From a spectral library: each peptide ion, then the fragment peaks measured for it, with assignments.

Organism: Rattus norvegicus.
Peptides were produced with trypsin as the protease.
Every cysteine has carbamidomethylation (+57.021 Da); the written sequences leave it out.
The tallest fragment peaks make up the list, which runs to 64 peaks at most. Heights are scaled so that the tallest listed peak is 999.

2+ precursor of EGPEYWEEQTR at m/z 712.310
101.071	57	immonium Q
102.055	138	a1+
110.072	83	?
114.067	92	?
115.087	72	?
116.071	100	?
120.081	380	?
127.087	120	internal GP-CO
129.102	58	?
130.065	45	?
131.082	50	?
136.076	191	immonium Y
141.066	48	?
143.045	42	?
155.082	149	internal GP
158.093	111	y1-NH3+
159.077	102	a2+
159.092	138	immonium W
169.061	56	b2-H2O+
175.119	416	y1+
183.076	42	?
187.072	144	b2+
191.082	43	?
199.108	275	internal PE-CO
201.123	60	?
217.082	44	?
217.097	51	?
226.118	76	?
227.103	879	internal PE
235.108	103	?
238.119	53	?
241.082	59	internal EE-H2O
245.077	82	?
256.129	45	a3+
259.092	64	internal EE
259.140	63	y2-NH3+
263.103	132	?
266.114	288	b3-H2O+
276.167	81	y2+
284.125	175	b3+
287.103	57	?
316.129	59	internal WE
322.155	58	internal YW-CO
344.160	68	?
350.151	49	internal YW
367.162	140	?
387.199	45	y3-NH3+
390.166	162	internal PEY
395.156	278	b4-H2O+
404.225	154	y3+
517.273	49	?
533.269	301	y4+
616.344	82	?
645.286	41	y5-NH3+
662.311	560	y5+
772.431	120	?
831.364	48	y6-NH3+
848.390	999	y6+
901.476	96	?
1011.453	549	y7+
1064.504	59	?
1065.511	62	?
1122.489	88	y8-H2O+
1140.496	180	y8+
Match confidence: very strong

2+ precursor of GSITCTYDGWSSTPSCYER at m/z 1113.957
116.070	57	?
119.081	153	?
133.043	121	immonium C(cam)
136.076	86	immonium Y
138.055	60	?
153.065	72	?
159.091	111	immonium W
171.076	66	?
175.119	324	y1+
215.139	156	internal IT
234.090	96	internal TC-CO
240.134	238	b3-H2O+
244.075	88	internal TC-H2O
254.113	61	?
258.144	94	b3+
262.085	307	internal TC
272.123	60	?
302.170	61	internal SIT
304.161	90	y2+
327.111	63	internal PSC-H2O
341.181	156	b4-H2O+
342.201	61	?
345.122	128	internal PSC
357.158	46	?
359.192	256	b4+
363.132	86	internal TCT
388.127	53	?
410.201	47	?
440.137	39	?
467.224	94	y3+
508.186	67	internal PSCY
540.174	96	internal CTYD
627.254	59	y4+
714.284	63	y5+
747.325	55	?
794.315	149	y6-NH3+
811.339	999	y6+
868.361	55	?
912.385	154	y7+
999.418	329	y8+
1086.450	627	y9+
1272.523	86	y10+
1273.528	94	y10+ 13C
1329.550	491	y11+
1444.578	254	y12+
1607.637	124	y13+
1708.671	57	?
1709.686	90	?
Match confidence: very strong